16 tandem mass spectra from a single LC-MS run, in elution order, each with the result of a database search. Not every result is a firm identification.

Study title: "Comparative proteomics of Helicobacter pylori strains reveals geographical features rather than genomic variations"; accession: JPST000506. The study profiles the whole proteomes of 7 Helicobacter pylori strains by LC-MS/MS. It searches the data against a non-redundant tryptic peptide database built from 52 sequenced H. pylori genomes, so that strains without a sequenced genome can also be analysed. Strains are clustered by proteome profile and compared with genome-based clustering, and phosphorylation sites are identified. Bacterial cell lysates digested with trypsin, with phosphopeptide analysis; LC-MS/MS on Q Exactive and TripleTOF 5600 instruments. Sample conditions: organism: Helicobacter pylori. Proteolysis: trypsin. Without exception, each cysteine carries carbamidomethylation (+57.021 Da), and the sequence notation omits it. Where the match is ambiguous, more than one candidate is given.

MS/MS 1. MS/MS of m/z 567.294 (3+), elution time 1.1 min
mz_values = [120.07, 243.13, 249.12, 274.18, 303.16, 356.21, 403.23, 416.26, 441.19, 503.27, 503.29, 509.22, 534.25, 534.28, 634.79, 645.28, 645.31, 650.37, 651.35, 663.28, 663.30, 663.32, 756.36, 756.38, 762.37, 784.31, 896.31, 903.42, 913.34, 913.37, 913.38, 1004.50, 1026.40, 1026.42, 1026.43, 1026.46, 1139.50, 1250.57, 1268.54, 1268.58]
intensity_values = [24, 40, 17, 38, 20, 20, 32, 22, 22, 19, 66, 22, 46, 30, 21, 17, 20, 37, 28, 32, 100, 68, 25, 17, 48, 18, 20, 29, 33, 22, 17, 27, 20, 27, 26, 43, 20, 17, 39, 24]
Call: IDTAVLALFNQGYFK
P(correct): 0.60
Other possibilities: anything else - 0.40
Matched peaks: y6 = 756.38, y11++ = 650.37

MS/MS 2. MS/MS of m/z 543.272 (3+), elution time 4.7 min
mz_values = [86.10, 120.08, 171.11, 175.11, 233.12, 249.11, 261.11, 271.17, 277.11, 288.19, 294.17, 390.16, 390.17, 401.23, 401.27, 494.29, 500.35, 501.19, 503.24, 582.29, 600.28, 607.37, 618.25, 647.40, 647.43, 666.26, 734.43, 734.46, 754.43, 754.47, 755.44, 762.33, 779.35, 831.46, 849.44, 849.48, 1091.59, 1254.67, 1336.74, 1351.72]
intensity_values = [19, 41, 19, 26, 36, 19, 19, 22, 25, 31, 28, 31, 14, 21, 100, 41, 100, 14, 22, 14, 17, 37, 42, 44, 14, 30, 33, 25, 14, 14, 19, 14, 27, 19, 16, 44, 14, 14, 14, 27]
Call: FEPYELDSFVLLR
P(correct): 0.99
PTMs: none
Monoisotopic mass: 1626.8294 Da
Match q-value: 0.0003
Matched peaks: y4 = 500.35, y5 = 647.43, y6 = 734.46, y7 = 849.48, y10 = 1254.67, y11 = 1351.72, b6 = 779.35, y7-H2O = 831.46

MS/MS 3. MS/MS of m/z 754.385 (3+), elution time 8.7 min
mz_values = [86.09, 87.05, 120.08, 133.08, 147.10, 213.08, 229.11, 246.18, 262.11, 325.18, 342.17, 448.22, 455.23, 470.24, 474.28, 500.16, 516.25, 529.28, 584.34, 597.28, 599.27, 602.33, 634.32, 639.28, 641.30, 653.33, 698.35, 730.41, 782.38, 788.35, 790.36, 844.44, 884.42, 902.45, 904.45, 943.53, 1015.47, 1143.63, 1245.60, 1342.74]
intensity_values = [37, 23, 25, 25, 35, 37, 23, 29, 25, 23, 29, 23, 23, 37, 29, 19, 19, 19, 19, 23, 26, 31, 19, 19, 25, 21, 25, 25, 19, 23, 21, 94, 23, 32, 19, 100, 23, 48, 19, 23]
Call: FNSADISALAQSLVNQQVEVK
P(correct): 0.90
PTMs: none
Monoisotopic mass: 2260.1699 Da
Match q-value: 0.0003
Matched peaks: y2 = 246.18, y6 = 730.41, y7 = 844.44, y8 = 943.53, y10 = 1143.63, y12 = 1342.74, y5-H2O = 584.34, b8-H2O = 788.35, int. VNQ = 342.17, int. VNQQ = 470.24, immonium F = 120.08

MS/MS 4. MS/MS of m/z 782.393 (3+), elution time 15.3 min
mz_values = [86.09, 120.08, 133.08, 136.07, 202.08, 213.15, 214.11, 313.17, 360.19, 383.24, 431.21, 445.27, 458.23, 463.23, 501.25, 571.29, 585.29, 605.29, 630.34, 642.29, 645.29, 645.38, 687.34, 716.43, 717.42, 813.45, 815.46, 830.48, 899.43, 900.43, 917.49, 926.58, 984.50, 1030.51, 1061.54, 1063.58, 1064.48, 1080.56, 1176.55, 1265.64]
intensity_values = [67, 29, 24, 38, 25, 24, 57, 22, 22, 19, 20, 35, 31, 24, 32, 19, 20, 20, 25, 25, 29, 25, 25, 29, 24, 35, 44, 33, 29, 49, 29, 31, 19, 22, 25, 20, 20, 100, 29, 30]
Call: VNFFATCLGAAIYSNASLNAIK
P(correct): 0.60
Other possibilities: anything else - 0.40
Matched peaks: y6 = 645.38, y7 = 716.43, y8 = 830.48, y9 = 917.49, y10 = 1080.56, b12 = 1265.64, y8-NH3 = 813.45, y19-NH3++ = 984.50, b10-NH3 = 1064.48, immonium L/I = 86.09

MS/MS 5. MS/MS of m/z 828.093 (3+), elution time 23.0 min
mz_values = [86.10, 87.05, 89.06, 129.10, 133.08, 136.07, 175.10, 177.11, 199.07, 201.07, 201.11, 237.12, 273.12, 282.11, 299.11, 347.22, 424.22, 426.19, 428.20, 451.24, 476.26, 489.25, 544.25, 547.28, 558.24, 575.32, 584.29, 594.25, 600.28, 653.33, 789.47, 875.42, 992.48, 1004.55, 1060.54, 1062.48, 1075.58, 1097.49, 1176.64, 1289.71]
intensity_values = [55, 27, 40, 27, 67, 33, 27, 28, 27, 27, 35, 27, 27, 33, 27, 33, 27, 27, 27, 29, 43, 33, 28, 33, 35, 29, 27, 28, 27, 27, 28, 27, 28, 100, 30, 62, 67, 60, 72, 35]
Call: TYQSNIGGTASLITASQTLVESLK
P(correct): 0.85
Other possibilities: AYQSNIGGTTSLITASQTLVESLK - 0.05
PTMs: none
Monoisotopic mass: 2481.2962 Da
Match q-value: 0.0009
Matched peaks (top candidate): y4 = 476.26, y7 = 789.47, y9 = 1004.55, y10 = 1075.58, y11 = 1176.64, y12 = 1289.71, b5 = 594.25, b11-H2O = 1062.48, a2 = 237.12, immonium L/I = 86.10

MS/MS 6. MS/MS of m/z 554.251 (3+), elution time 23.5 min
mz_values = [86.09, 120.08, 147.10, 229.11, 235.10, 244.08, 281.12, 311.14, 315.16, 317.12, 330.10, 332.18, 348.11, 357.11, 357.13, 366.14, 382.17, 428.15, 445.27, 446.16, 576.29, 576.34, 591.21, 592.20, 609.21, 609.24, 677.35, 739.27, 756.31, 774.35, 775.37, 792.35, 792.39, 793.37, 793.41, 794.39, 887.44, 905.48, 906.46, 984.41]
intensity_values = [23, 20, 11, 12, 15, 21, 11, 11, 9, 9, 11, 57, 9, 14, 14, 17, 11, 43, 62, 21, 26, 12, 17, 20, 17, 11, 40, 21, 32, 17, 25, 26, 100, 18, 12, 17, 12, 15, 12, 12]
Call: ENMAYFIDTMLGQK
P(correct): 0.90
PTMs: none
Monoisotopic mass: 1659.7637 Da
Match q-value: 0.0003
Matched peaks: y6 = 677.35, y7 = 792.39, y8 = 905.48, b5 = 609.24, b6 = 756.31, b8 = 984.41, y7-NH3 = 775.37, b4-H2O = 428.15, b5-H2O = 591.21, b5-NH3 = 592.20, b6-NH3 = 739.27

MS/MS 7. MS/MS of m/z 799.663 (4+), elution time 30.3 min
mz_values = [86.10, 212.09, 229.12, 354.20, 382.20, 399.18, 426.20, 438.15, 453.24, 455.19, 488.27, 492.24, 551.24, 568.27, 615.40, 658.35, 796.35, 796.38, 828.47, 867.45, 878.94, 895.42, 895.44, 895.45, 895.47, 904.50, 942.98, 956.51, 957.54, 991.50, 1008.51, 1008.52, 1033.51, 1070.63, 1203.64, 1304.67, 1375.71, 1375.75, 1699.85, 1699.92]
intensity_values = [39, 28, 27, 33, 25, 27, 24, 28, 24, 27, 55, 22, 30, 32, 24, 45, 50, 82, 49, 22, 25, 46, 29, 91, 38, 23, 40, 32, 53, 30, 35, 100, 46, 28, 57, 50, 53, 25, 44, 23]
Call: [Acetyl]-MDQEILDVLIVGAGPGGIATAVECEIAGVKK
P(correct): 0.60
Other possibilities: anything else - 0.40
Matched peaks: y8 = 904.50, y11 = 1203.64, y12 = 1304.67, y13 = 1375.71, y17 = 1699.92, y20++ = 942.98

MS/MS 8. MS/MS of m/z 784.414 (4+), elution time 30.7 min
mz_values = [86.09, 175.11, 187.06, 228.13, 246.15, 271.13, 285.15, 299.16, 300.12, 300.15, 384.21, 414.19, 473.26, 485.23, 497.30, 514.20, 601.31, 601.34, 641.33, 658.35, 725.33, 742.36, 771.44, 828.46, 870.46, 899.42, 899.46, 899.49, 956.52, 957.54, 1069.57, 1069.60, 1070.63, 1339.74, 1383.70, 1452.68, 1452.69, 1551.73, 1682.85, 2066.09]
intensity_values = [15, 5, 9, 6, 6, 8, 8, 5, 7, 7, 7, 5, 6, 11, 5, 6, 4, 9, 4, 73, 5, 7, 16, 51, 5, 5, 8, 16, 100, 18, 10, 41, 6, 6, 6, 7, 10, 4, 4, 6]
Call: DALNASGLKPSDVDSVILGNVLGAGLGQNIAR
P(correct): 0.90
PTMs: none
Monoisotopic mass: 3133.6731 Da
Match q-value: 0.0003
Matched peaks: y5 = 601.34, y6 = 658.35, y7 = 771.44, y8 = 828.46, y9 = 899.49, y10 = 956.52, y11 = 1069.60, y14 = 1339.74, b5 = 485.23, b8 = 742.36, b9 = 870.46, b14 = 1383.70, b17 = 1682.85, b21 = 2066.09, y6-NH3 = 641.33, b8-NH3 = 725.33, b15-H2O = 1452.69, b16-H2O = 1551.73, int. PSD = 300.12, immonium L/I = 86.09

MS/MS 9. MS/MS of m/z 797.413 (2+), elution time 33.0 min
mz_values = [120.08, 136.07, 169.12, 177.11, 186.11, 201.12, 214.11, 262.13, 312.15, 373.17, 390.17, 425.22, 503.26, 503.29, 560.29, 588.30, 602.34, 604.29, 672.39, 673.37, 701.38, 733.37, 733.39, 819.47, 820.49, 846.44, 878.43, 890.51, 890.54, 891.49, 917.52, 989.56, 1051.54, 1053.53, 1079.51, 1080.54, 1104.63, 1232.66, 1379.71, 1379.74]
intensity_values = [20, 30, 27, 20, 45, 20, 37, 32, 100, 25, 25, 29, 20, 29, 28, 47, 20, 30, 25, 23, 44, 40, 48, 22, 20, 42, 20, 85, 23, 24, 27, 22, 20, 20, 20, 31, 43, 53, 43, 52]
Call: NVFENVAFALEIAR with an M+1 precursor
P(correct): 0.90
PTMs: none
Monoisotopic mass: 1591.8358 Da
Matched peaks: y6 = 672.39, y7 = 819.47, y8 = 890.51, y9 = 989.56, y11 = 1232.66, y12 = 1379.74, b2 = 214.11

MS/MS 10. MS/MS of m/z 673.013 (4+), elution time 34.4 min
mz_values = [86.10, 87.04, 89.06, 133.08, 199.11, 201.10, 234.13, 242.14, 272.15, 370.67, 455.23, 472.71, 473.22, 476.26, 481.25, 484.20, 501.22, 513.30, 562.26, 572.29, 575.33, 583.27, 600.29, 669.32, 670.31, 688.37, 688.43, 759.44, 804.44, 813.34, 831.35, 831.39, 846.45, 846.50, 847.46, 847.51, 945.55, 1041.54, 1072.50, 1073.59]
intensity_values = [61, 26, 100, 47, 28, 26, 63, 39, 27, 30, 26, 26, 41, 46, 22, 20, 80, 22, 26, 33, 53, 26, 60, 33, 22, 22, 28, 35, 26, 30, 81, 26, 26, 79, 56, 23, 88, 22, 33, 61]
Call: no confident match

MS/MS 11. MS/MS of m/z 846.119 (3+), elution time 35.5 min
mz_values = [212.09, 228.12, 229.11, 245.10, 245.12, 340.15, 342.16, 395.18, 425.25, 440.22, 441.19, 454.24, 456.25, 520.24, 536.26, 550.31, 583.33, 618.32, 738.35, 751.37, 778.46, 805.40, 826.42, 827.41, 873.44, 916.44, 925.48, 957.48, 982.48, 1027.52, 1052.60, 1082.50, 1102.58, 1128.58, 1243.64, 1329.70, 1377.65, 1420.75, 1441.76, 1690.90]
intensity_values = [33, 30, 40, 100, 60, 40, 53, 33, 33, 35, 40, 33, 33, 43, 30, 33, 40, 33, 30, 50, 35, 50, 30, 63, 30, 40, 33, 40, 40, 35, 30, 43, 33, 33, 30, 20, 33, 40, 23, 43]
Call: not identified

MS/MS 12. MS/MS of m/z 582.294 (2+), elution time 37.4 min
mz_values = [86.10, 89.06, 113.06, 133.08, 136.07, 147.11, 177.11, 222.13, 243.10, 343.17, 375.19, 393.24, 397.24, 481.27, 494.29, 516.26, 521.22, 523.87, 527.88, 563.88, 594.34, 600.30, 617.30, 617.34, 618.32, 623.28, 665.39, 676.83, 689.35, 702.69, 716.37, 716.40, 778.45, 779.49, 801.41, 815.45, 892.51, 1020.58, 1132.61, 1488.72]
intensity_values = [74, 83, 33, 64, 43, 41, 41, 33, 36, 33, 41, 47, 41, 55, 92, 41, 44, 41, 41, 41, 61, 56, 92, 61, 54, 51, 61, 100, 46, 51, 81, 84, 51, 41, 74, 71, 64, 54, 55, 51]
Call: unknown

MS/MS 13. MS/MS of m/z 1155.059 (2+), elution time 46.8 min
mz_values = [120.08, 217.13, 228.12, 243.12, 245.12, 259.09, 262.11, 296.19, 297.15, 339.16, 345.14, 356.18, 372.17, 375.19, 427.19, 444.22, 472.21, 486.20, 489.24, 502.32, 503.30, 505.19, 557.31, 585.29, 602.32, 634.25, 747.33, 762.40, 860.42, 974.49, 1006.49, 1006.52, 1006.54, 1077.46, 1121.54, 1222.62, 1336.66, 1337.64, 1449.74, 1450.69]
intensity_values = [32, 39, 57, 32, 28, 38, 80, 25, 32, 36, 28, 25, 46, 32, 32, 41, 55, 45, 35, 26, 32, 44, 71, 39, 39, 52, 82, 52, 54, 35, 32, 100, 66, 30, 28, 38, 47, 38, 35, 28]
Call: AGVFNIEELNTDPFMEELIK
P(correct): 0.90
PTMs: none
Monoisotopic mass: 2308.1297 Da
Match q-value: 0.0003
Matched peaks: y4 = 502.32, y6 = 762.40, y8 = 1006.54, y9 = 1121.54, y10 = 1222.62, y11 = 1336.66, y12 = 1449.74, b5 = 489.24, b6 = 602.32, b8 = 860.42, int. PFMEE = 634.25

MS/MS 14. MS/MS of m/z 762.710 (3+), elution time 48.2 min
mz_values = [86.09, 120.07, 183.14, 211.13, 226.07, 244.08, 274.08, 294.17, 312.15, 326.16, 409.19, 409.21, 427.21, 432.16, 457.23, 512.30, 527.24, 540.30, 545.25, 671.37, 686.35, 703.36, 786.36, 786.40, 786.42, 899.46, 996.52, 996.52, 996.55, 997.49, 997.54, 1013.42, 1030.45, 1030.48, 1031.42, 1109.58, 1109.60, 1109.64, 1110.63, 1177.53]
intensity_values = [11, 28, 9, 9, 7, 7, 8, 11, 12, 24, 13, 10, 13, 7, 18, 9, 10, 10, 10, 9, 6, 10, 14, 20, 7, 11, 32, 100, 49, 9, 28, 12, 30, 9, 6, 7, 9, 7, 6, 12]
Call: TTDNLLENEFLPLDTIYFK
P(correct): 0.75
Other possibilities: TTDNLLENEFLPLDTLYFK - 0.15
Matched peaks (top candidate): y5 = 671.37, y6 = 786.40, y8 = 996.55, y9 = 1109.64, b5 = 545.25, b9 = 1030.48, b10 = 1177.53, b5-H2O = 527.24, int. PLDTI = 540.30

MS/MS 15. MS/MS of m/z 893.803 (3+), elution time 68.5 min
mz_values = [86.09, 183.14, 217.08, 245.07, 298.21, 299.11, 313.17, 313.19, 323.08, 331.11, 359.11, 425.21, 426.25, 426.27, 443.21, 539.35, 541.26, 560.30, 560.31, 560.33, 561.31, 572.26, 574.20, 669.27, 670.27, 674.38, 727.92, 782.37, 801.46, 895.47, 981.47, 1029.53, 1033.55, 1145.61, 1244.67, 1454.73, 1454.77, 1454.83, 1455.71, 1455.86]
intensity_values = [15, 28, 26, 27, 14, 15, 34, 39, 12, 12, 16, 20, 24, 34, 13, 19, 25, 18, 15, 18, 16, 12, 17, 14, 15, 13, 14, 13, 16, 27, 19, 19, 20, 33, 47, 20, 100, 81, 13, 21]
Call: DENNTLIQALIPISQDLQIHIYK
P(correct): 0.60
Other possibilities: anything else - 0.40
Matched peaks: y4 = 560.31, y6 = 801.46, y10 = 1244.67, y12 = 1454.83, y12++ = 727.92, b6-NH3 = 670.27, b7-H2O = 782.37, b9-H2O = 981.47, int. ALI = 298.21, int. IQA = 313.19, int. LIQA = 426.27, immonium L/I = 86.09

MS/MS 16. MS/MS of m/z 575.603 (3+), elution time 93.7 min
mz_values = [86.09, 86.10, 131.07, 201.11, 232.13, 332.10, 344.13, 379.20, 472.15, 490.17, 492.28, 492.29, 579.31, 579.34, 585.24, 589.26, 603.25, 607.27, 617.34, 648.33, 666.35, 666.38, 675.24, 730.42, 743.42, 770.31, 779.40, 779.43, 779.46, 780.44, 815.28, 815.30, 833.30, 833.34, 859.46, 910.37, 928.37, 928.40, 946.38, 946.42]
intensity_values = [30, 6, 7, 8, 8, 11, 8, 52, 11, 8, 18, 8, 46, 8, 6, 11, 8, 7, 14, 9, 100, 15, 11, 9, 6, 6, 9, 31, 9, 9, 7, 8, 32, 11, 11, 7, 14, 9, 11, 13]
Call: SASEDLDDILSSIFGR
P(correct): 0.90
PTMs: none
Monoisotopic mass: 1723.8265 Da
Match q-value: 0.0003
Matched peaks: y4 = 492.29, y5 = 579.34, y6 = 666.35, y7 = 779.43, b5 = 490.17, b8 = 833.30, b9 = 946.42, y6-H2O = 648.33, b6-H2O = 585.24, b8-H2O = 815.30, b9-H2O = 928.40